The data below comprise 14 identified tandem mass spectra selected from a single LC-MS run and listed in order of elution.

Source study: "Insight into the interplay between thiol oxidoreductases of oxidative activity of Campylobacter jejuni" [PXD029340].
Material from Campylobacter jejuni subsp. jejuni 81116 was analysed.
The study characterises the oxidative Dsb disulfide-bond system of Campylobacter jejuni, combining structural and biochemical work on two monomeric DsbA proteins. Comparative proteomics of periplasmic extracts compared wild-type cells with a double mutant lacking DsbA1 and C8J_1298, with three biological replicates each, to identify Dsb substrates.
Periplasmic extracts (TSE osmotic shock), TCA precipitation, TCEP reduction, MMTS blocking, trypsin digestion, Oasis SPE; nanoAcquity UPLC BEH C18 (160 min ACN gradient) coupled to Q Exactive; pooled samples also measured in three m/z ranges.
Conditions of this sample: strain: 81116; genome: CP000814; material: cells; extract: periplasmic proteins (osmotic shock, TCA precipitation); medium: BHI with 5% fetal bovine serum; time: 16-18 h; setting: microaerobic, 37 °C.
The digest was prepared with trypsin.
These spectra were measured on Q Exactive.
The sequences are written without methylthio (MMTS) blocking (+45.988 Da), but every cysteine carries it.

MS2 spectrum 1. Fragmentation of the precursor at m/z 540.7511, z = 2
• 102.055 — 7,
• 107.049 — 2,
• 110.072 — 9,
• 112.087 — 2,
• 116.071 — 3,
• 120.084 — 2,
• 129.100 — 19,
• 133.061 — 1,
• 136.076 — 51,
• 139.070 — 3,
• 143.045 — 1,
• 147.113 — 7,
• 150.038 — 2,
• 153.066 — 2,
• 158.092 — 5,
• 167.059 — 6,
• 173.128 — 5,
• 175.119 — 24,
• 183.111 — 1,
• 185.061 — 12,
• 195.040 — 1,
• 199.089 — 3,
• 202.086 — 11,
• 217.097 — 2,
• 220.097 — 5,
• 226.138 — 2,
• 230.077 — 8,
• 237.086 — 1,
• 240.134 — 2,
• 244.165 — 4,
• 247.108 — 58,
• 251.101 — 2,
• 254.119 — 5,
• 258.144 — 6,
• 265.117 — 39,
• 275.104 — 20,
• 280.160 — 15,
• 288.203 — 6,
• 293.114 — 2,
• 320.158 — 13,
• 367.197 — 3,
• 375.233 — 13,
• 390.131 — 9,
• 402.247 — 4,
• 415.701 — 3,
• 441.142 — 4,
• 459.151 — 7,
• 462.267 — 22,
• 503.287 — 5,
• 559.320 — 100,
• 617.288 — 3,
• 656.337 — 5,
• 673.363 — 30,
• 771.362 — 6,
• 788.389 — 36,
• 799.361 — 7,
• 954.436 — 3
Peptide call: EYDNPSSIR (confidence 99%)
Annotation:
175.119: y1
288.203: y2
375.233: y3
462.267: y4
559.320: y5
280.160: y5 2+
673.363: y6
788.389: y7
293.114: b2
158.092: y1-NH3
656.337: y6-NH3
771.362: y7-NH3
275.104: b2-H2O
390.131: b3-H2O
102.055: a1
265.117: a2
230.077: int DN
112.087: imm R-NH3
136.076: imm Y

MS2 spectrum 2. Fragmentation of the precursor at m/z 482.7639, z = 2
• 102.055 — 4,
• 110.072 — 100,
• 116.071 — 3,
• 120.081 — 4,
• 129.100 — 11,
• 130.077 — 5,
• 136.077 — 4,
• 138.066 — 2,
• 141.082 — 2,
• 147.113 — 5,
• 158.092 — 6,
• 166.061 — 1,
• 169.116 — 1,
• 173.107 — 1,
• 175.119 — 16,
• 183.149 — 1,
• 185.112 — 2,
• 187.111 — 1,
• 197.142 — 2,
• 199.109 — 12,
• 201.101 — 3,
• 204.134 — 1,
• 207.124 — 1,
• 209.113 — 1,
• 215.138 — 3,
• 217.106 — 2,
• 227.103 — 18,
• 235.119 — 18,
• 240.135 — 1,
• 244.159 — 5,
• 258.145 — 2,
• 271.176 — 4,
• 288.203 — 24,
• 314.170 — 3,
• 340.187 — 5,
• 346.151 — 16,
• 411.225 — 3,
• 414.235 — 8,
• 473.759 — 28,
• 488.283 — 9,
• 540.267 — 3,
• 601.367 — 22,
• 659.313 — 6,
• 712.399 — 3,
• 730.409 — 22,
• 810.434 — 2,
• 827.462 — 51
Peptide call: HPEIAELR (confidence 99%)
Annotation:
175.119: y1
288.203: y2
488.283: y4
601.367: y5
730.409: y6
827.462: y7
414.235: y7 2+
235.119: b2
158.092: y1-NH3
271.176: y2-NH3
712.399: y6-H2O
810.434: y7-NH3
217.106: b2-H2O
346.151: b3-H2O
659.313: b6-H2O
207.124: a2
473.759: precursor-H2O 2+
199.109: int PE-CO
227.103: int PE
314.170: int EIA
340.187: int PEI
411.225: int PEIA
540.267: int PEIAE
102.055: imm E
110.072: imm H

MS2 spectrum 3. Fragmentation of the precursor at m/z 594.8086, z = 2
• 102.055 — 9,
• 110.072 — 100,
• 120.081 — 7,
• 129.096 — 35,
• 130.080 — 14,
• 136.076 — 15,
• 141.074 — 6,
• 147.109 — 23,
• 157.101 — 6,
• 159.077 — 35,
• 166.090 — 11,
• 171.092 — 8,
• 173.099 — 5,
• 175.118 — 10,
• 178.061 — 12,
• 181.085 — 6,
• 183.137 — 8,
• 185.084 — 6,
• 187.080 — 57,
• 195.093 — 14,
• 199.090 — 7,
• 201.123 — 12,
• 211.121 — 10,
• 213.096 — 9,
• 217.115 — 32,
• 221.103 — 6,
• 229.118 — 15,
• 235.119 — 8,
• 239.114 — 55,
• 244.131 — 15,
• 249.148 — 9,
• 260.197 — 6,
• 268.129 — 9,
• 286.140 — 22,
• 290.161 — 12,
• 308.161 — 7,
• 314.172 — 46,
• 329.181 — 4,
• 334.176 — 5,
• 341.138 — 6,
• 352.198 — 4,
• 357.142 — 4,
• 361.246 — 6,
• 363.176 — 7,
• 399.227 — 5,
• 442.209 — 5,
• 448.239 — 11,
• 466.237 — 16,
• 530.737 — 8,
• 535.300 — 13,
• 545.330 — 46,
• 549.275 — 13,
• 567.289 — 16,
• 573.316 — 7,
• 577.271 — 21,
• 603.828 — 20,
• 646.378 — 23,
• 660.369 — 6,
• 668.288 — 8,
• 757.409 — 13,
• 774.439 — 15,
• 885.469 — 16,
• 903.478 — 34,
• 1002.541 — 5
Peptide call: DAVEQTPSTLK (confidence 99%)
Annotation:
260.197: y2
361.246: y3
545.330: y5
646.378: y6
774.439: y7
903.478: y8
1002.541: y9
286.140: b3
757.409: y7-NH3
885.469: y8-H2O
268.129: b3-H2O
159.077: a2
399.227: int PSTL
102.055: imm E

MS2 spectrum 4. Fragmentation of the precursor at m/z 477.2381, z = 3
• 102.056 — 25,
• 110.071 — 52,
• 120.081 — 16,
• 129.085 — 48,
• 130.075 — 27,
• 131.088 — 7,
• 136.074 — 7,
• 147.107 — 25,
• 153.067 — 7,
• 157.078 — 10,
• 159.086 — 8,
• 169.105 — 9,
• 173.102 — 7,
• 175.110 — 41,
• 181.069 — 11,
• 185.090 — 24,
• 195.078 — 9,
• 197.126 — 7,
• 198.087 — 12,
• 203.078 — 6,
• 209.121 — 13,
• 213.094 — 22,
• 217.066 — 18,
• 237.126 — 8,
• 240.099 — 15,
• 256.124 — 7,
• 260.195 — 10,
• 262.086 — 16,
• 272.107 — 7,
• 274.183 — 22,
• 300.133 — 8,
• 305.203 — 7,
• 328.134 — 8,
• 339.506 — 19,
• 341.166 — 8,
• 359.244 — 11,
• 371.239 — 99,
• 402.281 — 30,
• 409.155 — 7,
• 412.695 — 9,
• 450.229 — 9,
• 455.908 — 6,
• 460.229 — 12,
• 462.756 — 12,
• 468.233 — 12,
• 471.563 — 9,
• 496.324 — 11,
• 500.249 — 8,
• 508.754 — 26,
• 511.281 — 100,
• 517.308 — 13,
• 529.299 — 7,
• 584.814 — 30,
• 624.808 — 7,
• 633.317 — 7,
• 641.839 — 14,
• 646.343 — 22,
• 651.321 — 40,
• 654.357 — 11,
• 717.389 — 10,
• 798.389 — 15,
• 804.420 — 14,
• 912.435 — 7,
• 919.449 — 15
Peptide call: M[Oxidation]NFPNRPADPVR (confidence 99%)
Annotation:
274.183: y2
371.239: y3
654.357: y6
462.756: y8 2+
511.281: y9 2+
584.814: y10 2+
641.839: y11 2+
262.086: b2
409.155: b3
129.085: y2-NH3 2+
633.317: y11-NH3 2+
198.087: b2-CH4SO
455.908: precursor-CH4SO 3+
471.563: precursor-NH3 3+
651.321: int PNRPAD
120.081: imm F

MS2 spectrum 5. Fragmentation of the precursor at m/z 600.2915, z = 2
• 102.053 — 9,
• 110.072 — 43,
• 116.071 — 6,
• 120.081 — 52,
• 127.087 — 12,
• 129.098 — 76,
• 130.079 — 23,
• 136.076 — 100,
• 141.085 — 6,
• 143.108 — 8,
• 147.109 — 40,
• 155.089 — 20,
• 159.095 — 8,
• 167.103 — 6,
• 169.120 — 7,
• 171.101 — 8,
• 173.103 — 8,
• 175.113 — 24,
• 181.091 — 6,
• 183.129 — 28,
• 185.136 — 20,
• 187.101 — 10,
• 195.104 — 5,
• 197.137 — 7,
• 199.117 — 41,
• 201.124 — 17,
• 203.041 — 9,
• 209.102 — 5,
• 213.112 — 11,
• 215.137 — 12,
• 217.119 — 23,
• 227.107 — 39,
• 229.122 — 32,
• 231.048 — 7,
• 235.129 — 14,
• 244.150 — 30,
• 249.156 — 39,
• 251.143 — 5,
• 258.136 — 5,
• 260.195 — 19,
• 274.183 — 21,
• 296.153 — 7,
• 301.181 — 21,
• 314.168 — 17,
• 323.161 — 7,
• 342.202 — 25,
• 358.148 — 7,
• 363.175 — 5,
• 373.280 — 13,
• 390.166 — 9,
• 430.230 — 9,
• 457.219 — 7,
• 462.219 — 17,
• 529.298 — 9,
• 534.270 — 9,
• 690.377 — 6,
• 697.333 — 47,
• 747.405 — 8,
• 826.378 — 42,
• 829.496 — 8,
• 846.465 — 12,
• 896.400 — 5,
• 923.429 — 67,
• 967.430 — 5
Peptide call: YLPEYMEVR (confidence 99%)
Annotation:
534.270: y4
697.333: y5
826.378: y6
923.429: y7
462.219: y7 2+
249.156: a2
390.166: int PEY
136.076: imm Y

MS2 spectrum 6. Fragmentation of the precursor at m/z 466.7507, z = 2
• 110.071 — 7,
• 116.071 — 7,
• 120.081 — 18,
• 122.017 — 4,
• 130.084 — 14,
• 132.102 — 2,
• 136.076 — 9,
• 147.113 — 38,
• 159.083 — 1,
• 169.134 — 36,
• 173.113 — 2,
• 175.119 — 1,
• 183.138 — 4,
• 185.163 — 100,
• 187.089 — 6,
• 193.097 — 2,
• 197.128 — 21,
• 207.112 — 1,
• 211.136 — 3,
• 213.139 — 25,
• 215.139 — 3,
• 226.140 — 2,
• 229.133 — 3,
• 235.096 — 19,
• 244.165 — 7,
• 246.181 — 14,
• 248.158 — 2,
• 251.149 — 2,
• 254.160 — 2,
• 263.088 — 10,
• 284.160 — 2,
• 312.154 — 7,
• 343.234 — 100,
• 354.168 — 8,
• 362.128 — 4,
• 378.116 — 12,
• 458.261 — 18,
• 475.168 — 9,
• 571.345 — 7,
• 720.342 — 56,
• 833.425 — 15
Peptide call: VICIDPVK (confidence 99%)
Annotation:
147.113: y1
246.181: y2
343.234: y3
458.261: y4
571.345: y5
720.342: y6
833.425: y7
130.084: y1-NH3
185.163: a2
169.134: int PV-CO
197.128: int PV
235.096: int IC-CO
263.088: int IC
312.154: int DPV
378.116: int CID
475.168: int CIDP

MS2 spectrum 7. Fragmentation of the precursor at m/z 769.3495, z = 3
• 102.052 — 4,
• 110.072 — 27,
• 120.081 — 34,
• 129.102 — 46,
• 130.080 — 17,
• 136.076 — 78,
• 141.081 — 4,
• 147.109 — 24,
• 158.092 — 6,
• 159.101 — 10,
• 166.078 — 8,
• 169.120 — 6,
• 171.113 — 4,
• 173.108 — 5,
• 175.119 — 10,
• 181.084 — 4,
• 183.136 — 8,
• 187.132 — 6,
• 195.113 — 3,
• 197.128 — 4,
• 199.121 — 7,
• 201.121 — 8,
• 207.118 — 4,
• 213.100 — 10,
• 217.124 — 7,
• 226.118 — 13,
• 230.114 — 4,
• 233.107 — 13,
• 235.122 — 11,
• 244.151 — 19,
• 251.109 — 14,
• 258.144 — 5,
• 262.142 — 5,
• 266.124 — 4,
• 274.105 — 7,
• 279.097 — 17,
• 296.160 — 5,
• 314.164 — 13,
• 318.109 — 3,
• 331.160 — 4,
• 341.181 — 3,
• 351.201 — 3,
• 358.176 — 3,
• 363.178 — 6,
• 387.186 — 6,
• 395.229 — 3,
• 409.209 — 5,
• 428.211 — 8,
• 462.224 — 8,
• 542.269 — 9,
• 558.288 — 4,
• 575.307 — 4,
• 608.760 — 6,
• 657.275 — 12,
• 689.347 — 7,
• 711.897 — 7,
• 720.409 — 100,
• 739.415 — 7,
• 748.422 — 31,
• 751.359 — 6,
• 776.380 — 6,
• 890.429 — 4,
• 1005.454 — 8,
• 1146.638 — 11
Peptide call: YDTGNFDKNFVDNSNLNNSK (confidence 90%)
Annotation:
147.109: y1
462.224: y4
575.307: y5
689.347: y6
776.380: y7
890.429: y8
1005.454: y9
279.097: b2
129.102: y1-H2O
331.160: y3-NH3
558.288: y5-NH3
120.081: imm F
136.076: imm Y

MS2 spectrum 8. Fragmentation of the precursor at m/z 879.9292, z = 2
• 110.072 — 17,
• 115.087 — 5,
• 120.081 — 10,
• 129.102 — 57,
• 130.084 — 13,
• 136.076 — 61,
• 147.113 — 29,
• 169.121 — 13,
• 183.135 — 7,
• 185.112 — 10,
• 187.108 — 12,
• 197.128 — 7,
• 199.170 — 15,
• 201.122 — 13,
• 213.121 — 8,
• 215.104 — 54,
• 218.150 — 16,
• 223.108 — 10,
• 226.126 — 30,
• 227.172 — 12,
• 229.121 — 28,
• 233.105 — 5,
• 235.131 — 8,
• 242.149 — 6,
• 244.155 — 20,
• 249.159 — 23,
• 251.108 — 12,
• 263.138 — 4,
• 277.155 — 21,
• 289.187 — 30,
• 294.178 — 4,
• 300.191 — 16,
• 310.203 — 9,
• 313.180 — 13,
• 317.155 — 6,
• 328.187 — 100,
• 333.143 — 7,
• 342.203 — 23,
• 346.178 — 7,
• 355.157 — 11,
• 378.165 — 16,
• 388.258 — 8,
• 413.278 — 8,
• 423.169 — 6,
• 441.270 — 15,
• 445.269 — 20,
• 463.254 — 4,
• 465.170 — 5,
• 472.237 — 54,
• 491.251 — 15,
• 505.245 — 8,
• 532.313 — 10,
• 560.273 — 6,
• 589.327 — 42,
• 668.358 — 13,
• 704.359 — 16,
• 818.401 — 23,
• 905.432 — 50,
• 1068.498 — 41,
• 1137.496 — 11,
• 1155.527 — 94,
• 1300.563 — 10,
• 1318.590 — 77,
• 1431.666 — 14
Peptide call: VDILYSYSNDGSGVAAK (confidence 99%)
Annotation:
147.113: y1
218.150: y2
289.187: y3
388.258: y4
532.313: y6
589.327: y7
704.359: y8
818.401: y9
905.432: y10
1068.498: y11
1155.527: y12
1318.590: y13
1431.666: y14
215.104: b2
328.187: b3
441.270: b4
129.102: y1-H2O
130.084: y1-NH3
201.122: y2-NH3
187.108: a2
300.191: a3
413.278: a4
242.149: int VAA
249.159: int LY-CO
277.155: int LY
342.203: int DIL
136.076: imm Y

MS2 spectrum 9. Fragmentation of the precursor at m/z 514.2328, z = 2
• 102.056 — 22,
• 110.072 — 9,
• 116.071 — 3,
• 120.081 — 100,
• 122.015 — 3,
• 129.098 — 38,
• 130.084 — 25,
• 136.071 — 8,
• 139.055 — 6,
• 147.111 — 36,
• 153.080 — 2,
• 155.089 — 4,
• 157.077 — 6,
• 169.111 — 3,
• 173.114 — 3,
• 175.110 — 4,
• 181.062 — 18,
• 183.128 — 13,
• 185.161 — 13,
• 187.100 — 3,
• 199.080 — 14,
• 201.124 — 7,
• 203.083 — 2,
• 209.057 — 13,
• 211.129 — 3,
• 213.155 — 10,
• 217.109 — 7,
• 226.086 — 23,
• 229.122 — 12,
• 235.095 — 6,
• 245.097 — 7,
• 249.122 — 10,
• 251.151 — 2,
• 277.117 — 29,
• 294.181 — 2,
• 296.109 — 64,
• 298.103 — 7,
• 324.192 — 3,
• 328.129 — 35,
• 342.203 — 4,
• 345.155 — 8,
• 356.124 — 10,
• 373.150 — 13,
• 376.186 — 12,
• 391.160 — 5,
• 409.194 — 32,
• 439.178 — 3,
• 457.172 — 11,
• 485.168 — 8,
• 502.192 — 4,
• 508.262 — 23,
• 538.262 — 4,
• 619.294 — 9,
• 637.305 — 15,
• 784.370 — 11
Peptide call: ENFEVLCK (confidence 99%)
Annotation:
147.111: y1
296.109: y2
409.194: y3
508.262: y4
637.305: y5
784.370: y6
391.160: b3
130.084: y1-NH3
619.294: y5-H2O
373.150: b3-H2O
502.192: b4-H2O
102.056: a1
249.122: int FE-CO
277.117: int FE
324.192: int EVL-H2O
342.203: int EVL
376.186: int FEV
120.081: imm F

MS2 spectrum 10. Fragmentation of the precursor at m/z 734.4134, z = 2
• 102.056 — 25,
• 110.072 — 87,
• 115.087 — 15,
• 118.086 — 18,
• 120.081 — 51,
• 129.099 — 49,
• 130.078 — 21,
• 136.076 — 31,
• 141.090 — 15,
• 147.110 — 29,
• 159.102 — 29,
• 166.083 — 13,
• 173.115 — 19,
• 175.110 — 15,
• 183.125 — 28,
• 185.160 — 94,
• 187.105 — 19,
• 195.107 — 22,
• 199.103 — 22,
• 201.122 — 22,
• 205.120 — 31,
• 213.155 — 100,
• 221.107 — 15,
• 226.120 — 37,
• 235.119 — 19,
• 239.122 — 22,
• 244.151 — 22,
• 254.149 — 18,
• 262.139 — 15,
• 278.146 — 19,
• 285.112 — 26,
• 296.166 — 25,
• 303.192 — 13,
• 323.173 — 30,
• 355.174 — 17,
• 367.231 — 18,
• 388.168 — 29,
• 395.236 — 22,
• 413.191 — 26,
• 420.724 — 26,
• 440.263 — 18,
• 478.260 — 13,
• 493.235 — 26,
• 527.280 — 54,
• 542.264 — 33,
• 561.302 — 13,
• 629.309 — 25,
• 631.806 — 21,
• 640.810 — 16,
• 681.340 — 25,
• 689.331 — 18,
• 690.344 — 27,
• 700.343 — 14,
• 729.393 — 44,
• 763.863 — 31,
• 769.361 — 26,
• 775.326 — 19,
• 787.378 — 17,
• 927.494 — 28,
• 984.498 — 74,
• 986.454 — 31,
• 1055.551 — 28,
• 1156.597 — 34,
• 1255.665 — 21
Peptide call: VIVTAGPTPAWIDK (confidence 90%)
Annotation:
262.139: y2
561.302: y4
729.393: y6
927.494: y8
1055.551: y10
1156.597: y11
1255.665: y12

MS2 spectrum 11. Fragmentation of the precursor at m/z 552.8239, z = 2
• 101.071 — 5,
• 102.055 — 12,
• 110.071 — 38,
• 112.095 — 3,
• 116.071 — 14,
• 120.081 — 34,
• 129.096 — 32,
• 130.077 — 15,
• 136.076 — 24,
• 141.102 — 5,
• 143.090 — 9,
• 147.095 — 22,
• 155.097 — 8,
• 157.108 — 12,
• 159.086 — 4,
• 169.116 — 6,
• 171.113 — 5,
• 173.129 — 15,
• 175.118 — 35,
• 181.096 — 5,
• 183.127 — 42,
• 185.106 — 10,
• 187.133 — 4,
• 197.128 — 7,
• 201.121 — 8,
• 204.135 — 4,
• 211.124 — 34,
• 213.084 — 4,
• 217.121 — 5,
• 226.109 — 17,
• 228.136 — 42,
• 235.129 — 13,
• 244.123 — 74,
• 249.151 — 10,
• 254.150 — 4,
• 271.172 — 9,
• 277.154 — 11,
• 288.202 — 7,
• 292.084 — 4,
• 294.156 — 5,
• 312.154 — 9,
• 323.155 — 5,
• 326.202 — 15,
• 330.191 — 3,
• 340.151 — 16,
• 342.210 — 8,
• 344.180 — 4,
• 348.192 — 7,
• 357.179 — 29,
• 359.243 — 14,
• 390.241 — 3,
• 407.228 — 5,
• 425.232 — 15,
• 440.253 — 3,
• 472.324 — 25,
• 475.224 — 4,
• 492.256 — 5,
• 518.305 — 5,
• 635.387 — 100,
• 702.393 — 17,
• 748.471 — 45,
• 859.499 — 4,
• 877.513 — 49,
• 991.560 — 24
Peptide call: LNEIYLALR (confidence 99%)
Annotation:
175.118: y1
288.202: y2
359.243: y3
472.324: y4
635.387: y5
748.471: y6
877.513: y7
991.560: y8
228.136: b2
357.179: b3
157.108: y1-H2O
271.172: y2-NH3
342.210: y3-NH3
859.499: y7-H2O
340.151: b3-NH3
277.154: int IY
348.192: int YLA
390.241: int IYL
102.055: imm E
136.076: imm Y

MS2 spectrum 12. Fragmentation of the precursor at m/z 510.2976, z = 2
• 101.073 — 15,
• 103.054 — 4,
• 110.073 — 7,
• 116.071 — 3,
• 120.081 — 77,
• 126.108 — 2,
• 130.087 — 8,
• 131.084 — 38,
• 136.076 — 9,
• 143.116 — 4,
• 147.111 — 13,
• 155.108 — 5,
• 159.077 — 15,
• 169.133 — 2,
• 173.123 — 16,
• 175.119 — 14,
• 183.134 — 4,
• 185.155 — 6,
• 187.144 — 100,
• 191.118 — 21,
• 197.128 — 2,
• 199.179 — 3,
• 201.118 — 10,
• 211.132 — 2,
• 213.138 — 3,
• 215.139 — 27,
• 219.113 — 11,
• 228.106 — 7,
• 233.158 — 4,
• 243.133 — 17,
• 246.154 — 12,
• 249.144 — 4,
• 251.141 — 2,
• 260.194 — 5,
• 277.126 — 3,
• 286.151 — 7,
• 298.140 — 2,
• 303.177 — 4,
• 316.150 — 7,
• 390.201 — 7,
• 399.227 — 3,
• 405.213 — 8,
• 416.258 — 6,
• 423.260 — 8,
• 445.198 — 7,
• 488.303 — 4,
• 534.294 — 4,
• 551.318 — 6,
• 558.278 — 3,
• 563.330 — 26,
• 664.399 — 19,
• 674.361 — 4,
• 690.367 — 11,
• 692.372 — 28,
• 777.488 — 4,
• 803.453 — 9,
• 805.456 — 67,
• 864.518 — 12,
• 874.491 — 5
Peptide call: TILEFIQR (confidence 99%)
Annotation:
175.119: y1
303.177: y2
416.258: y3
563.330: y4
692.372: y5
805.456: y6
215.139: b2
286.151: y2-NH3
674.361: y5-H2O
197.128: b2-H2O
187.144: a2
243.133: int LE
390.201: int LEF
120.081: imm F

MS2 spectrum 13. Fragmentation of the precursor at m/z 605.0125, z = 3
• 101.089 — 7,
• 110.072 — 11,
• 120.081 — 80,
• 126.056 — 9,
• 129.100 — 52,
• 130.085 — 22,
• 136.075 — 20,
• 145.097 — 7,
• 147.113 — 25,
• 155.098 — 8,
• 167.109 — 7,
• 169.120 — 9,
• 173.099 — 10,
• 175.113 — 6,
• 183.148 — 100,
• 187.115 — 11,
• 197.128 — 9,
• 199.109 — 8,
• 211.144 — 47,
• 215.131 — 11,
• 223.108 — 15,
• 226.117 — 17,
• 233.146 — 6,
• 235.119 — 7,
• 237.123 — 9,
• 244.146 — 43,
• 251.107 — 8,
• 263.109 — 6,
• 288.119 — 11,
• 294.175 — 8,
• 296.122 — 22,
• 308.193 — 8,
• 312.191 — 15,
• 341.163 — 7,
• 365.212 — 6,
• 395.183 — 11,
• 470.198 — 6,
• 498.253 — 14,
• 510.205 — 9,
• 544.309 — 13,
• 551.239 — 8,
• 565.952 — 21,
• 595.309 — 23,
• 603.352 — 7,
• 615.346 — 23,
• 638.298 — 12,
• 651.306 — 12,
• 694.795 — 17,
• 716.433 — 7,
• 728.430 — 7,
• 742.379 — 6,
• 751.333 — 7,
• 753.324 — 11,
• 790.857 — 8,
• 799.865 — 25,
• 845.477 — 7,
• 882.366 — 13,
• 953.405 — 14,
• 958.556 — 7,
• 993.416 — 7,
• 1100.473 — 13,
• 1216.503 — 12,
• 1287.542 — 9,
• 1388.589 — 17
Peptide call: ENISKPVVAFIAGATAPK (confidence 90%)
Annotation:
147.113: y1
244.146: y5 2+
544.309: y6
615.346: y7
728.430: y8
130.085: y1-NH3
120.081: imm F

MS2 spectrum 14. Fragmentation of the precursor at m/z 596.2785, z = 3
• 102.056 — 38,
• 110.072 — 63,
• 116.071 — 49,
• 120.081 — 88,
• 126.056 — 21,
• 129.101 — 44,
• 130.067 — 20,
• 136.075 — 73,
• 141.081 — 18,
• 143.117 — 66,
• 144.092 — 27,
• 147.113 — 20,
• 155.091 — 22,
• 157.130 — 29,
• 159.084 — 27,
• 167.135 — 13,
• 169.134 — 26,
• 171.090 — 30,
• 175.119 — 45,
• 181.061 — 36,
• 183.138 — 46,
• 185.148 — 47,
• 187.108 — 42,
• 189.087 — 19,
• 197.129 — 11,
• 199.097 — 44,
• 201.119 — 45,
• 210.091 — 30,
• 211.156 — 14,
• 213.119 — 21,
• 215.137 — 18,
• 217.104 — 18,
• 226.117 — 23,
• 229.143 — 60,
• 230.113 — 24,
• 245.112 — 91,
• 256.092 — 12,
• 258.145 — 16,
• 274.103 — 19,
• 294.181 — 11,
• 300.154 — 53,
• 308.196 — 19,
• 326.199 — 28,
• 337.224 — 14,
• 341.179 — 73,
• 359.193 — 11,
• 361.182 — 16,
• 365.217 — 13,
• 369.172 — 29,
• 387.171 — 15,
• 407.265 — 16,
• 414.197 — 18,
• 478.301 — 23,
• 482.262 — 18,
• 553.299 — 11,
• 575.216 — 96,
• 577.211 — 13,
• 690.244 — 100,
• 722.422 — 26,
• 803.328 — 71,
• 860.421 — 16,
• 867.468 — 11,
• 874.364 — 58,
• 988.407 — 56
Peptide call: ESGILADLNALDGCGHR (confidence 90%)
Annotation:
175.119: y1
575.216: y5
690.244: y6
803.328: y7
874.364: y8
988.407: y9
274.103: b3
256.092: b3-H2O
482.262: b5-H2O
553.299: b6-H2O
102.056: a1
189.087: a2
258.145: int SGI
300.154: int LAD
414.197: int ADLN
110.072: imm H